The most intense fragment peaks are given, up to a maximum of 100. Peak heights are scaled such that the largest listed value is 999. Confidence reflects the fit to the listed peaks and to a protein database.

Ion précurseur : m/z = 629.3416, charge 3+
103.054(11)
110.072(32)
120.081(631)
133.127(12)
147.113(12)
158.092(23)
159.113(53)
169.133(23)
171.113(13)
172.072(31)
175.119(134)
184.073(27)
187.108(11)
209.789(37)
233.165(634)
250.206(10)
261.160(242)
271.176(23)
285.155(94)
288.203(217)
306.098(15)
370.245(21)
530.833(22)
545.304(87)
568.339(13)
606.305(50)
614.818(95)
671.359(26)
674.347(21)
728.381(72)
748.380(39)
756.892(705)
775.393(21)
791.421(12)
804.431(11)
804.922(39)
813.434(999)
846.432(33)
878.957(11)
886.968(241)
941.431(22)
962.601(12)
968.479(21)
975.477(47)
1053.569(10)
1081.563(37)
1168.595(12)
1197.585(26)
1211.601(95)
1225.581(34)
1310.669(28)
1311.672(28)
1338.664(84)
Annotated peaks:
175.119	y1 +R
288.203	y2 +I
674.347	y5 +EQE
775.393	y6 +T
846.432	y7 +A
975.477	y8 +E
614.818	y10++ +PR
728.381	y12++ +NL
756.892	y13++ +G
813.434	y14++ +I
886.968	y15++ +F
261.160	b2 +LF
545.304	b5 +IGN
671.359	b12++
158.092	y1-NH3
271.176	y2-NH3
1211.601	y10-NH3
606.305	y10-NH3++
748.380	y13-NH3++
804.431	y14-H2O++
804.922	y14-NH3++
233.165	a2
171.113	int IG
172.072	int GN
285.155	int IGN
120.081	imm(F)
Assignment: LFIGNLPREATEQEIR
Conf.: high, 99%
Modifications: none; Molecular formula: C83H136N24O26; Calculated monoisotopic mass: 1885.0058 Da; Intensity explained: 88%; Bonds covered: 13 of 15

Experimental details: Origin (species): Homo sapiens. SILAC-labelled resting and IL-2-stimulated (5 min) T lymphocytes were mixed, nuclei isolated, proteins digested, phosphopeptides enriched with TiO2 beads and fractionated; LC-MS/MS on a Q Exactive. Experimental condition: material: T lymphocyte nuclei; extract: TiO2 phosphopeptide enrichment; silac mix: resting vs IL-2 stimulated 5 min. Digested with trypsin. The data were collected using HCD fragmentation.